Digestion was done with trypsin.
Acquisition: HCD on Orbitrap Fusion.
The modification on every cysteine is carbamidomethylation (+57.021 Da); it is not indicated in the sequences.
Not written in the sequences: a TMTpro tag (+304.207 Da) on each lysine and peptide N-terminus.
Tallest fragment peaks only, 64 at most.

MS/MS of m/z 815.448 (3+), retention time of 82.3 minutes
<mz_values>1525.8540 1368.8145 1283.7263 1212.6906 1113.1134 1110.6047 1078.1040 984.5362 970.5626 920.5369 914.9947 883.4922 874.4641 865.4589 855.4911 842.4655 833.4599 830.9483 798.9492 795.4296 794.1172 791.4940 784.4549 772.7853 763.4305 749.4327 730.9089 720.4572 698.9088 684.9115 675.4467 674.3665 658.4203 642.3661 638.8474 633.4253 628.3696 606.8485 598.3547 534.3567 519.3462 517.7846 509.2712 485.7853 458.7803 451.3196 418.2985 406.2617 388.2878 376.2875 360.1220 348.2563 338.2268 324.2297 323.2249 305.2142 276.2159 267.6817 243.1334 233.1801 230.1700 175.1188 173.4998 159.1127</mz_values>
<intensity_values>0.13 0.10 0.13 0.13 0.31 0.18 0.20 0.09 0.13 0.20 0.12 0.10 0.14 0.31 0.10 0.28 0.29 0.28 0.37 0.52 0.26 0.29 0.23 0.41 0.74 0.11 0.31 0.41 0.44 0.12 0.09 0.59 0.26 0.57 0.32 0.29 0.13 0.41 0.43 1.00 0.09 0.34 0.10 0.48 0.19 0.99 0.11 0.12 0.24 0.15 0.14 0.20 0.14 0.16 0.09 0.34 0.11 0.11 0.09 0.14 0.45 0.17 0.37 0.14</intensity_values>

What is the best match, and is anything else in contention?
#1 TIRPM(ox)DIEAIEASVM(ox)K, high

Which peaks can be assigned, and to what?
y1 (451.3196) | y2 (598.3547) | y4 (784.4549) | y5 (855.4911) | y6 (984.5362) | b1 (406.2617) | b2 (519.3462) | b3 (675.4467) | b3++ (338.2268) | b6++ (517.7846) | b8++ (638.8474) | b9++ (674.3665) | b10++ (730.9089) | b11++ (795.4296) | b12++ (830.9483) | b13++ (874.4641) | y2-CH4SO (534.3567) | y3-CH4SO (633.4253) | y4-CH4SO (720.4572) | y5-CH4SO (791.4940) | y6-CH4SO (920.5369) | b3-NH3 (658.4203) | b6-CH4SO (970.5626) | b6-NH3++ (509.2712) | b8-CH4SO (1212.6906) | b9-CH4SO (1283.7263) | b11-CH4SO (1525.8540) | b13-H2O++ (865.4589) | b14-H2O++ (914.9947) | precursor-CH4SO+++ (794.1172) | internal-PM(ox)D (360.1220) | cleaved tag (305.2142)

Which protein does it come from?
Pyruvate dehydrogenase E1 component subunit beta, mitochondrial (Pdhb, P49432), residues 270 to 285.